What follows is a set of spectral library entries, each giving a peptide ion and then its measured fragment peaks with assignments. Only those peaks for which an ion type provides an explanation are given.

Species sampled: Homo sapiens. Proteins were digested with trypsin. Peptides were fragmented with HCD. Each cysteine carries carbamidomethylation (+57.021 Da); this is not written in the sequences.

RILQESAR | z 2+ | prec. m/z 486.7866
112.088 7 immonium R-NH3
157.110 11 y1-H2O+
158.094 14 y1-NH3+
175.120 38 y1+
229.131 6 y2-NH3+
246.158 3 y2+
253.168 2 b2-NH3+
270.194 2 b2+
316.164 3 y3-NH3+
333.191 24 y3+
383.281 3 b3+
445.205 2 y4-NH3+
477.779 8 prec-H2O++
478.274 100 prec-NH3++
511.338 8 b4+
573.270 3 y5-NH3+
590.295 8 y5+
612.385 6 a5+
623.354 8 b5-NH3+
640.381 25 b5+
703.381 25 y6+
709.404 3 b6-H2O+
727.414 14 b6+
781.430 3 b7-NH3+
798.457 17 b7+
816.466 34 y7+
Estimated confidence: 99%

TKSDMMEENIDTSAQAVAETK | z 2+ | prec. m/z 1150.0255
129.102 69 y1-H2O+
147.113 19 y1+
230.150 40 b2+
248.161 61 y2+
299.172 14 b3-H2O+
317.182 18 b3+
334.107 33 int(SDM)
359.192 30 y3-H2O+
377.204 19 y3+
432.209 14 b4+
448.240 100 y4+
465.149 9 int(SDMM)
547.307 38 y5+
618.348 34 y6+
694.293 22 b6+
746.409 25 y7+
805.330 14 b7-H2O+
817.443 12 y8+
823.335 21 b7+
904.478 13 y9+
1005.523 49 y10+
1066.412 29 b9+
1120.550 36 y11+
1179.506 17 b10+
1233.631 18 y12+
1294.536 20 b11+
1347.675 34 y13+
1476.728 38 y14+
1605.770 27 y15+
Estimated confidence: 99%

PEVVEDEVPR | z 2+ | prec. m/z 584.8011
175.120 18 y1+
199.109 50 a2+
227.104 100 b2+
255.146 11 y2-NH3+
272.174 23 y2+
326.175 47 b3+
371.241 5 y3+
500.286 25 y4+
615.316 27 y5+
744.357 54 y6+
843.427 74 y7+
942.496 82 y8+
1071.541 27 y9+
Estimated confidence: 99%